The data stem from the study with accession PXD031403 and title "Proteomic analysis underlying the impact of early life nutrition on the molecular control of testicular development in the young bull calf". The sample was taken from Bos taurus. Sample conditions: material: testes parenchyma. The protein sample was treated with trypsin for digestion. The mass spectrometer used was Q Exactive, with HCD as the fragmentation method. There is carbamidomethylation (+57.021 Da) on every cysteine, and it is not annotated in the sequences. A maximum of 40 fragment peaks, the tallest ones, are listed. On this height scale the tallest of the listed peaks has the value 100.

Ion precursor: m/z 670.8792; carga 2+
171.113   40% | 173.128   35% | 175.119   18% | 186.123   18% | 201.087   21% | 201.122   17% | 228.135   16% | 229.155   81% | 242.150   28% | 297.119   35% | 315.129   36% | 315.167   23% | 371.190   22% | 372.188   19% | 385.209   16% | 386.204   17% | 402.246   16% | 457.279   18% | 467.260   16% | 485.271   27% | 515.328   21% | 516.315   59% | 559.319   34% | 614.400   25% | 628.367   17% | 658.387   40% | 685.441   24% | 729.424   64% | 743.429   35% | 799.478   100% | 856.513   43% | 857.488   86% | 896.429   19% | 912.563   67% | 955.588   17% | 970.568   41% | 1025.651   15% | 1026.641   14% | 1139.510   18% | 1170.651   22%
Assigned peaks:
m/z 175.119: y1 +R
m/z 559.319: y5
m/z 658.387: y6 +V
m/z 729.424: y7 +A
m/z 857.488: y8 +Q
m/z 970.568: y9 +L
m/z 1170.651: y11 +AE
m/z 171.113: b2 +VA
m/z 242.150: b3 +A
m/z 371.190: b4 +E
m/z 385.209: internal AAEL
Potential peptides:
#1 VAAELQAVAAELR | 99%
Modified residues: none
Calculated monoisotopic mass: 1339.7460 Da
Precursor mass error: -1.6 ppm
Bond coverage: 8 of 12
Protein match: Muellerian-inhibiting factor (AMH, P03972)
Order taken from the database: V1-A2, A9-L12
Probably co-isolated: EANLLNAVIVQR, 2+, precursor 670.39. Ions: b2 201.087, b3 315.129, y3 402.246, y4 515.328, y5 614.400, y7 799.478, y8 912.563, y9 1025.651